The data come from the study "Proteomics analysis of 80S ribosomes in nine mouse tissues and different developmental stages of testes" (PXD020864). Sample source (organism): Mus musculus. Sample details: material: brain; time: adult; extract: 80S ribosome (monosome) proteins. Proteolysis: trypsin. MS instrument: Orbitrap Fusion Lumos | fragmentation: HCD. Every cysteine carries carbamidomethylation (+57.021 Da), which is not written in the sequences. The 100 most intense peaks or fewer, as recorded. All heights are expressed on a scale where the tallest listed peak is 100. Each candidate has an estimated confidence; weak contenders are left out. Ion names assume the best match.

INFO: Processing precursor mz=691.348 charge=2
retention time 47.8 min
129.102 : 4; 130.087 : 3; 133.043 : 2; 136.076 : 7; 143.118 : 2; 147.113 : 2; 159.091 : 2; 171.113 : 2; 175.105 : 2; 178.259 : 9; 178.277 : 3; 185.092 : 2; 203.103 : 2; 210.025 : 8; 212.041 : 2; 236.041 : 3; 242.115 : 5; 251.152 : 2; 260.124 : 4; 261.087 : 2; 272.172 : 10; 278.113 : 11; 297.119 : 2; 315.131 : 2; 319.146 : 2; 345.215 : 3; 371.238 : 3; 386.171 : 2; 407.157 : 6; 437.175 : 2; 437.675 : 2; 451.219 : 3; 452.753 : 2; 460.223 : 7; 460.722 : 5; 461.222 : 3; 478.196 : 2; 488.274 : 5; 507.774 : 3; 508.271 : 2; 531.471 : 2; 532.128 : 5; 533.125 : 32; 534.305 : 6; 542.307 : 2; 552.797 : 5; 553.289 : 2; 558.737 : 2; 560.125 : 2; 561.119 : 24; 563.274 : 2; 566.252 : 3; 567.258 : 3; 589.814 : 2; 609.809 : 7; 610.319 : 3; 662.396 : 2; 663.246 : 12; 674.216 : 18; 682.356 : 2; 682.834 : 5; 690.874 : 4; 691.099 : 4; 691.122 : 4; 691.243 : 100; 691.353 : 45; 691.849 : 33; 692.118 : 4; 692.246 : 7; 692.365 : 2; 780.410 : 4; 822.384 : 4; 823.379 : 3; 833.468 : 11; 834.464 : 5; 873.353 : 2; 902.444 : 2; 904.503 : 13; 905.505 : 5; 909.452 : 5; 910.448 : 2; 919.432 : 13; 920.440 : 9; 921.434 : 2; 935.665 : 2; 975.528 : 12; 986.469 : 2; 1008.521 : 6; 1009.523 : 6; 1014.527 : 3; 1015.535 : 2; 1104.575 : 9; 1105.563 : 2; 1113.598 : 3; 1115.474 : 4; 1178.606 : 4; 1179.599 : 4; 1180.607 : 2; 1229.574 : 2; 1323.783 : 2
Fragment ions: y2 at 272.172, y3 at 371.238, y4 at 534.305, y5 at 662.396, y7 at 833.468, y8 at 904.503, y8 2+ at 452.753, y9 at 975.528, y9 2+ at 488.274, y10 at 1104.575, y10 2+ at 552.797, y11 2+ at 609.809, b2 at 278.113, b3 at 407.157, b4 at 478.196, b2-NH3 at 261.087, p-NH3 2+ at 682.834, int. NEA-H2O at 297.119, int. NEA at 315.131, Y immonium at 136.076, y8 isotope at 905.505
Peptide: YNEAAGNKYVPR - 99%
Mods: none
Elemental formula: C61H92N18O19
Intensity explained: 20%
Cleavages seen: 9 of 11
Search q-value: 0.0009
Protein: Tubulin beta-2A chain (Tubb2a, Q7TMM9)
Location: 51-62
Species: Mus musculus
Precursor neutral mass: 1380.681 Da
Order taken from the database: G6-N7, P11-R12